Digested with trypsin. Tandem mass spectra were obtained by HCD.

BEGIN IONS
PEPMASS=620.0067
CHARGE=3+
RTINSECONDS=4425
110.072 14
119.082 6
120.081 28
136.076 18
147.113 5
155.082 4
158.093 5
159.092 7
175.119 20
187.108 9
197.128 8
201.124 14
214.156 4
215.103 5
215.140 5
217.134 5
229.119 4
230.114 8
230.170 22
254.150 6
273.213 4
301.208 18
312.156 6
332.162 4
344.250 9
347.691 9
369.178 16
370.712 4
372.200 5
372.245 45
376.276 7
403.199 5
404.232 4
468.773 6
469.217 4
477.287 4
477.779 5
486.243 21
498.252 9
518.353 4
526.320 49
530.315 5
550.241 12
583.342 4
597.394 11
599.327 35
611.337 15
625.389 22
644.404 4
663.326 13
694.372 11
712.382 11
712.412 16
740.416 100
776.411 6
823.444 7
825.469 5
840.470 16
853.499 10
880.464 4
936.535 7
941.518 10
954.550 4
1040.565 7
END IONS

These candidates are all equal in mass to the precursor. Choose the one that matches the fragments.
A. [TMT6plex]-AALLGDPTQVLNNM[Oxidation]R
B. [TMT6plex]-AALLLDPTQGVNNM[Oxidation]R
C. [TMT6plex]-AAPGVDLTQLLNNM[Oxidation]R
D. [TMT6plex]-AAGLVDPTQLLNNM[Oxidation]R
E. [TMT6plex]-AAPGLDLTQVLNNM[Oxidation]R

The answer is C, [TMT6plex]-AAPGVDLTQLLNNM[Oxidation]R. How many b and y ions match? 6 for A, 4 for B, 11 for C, 9 for D and 7 for E.

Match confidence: 0.99
Peak annotations: int PG 155.082 | y1-NH3 158.093 | y1 175.119 | int VD-CO 187.108 | int LT-H2O 197.128 | int DL-CO 201.124 | int VD 215.103 | int LT 215.140 | int DL 229.119 | int TQ 230.114 | cleaved tag 230.170 | int PGV 254.150 | a1 273.213 | b1 301.208 | a2 344.250 | int PGVD 369.178 | y3-CH4SO 372.200 | b2 372.245 | y4-CH4SO 486.243 | b4 526.320 | y4 550.241 | a5 597.394 | y5-CH4SO 599.327 | b5 625.389 | y5 663.326 | y6-CH4SO 712.412 | b6 740.416 | y6 776.411 | y7-CH4SO 840.470 | b7 853.499 | b8-H2O 936.535 | y8-CH4SO 941.518 | b8 954.550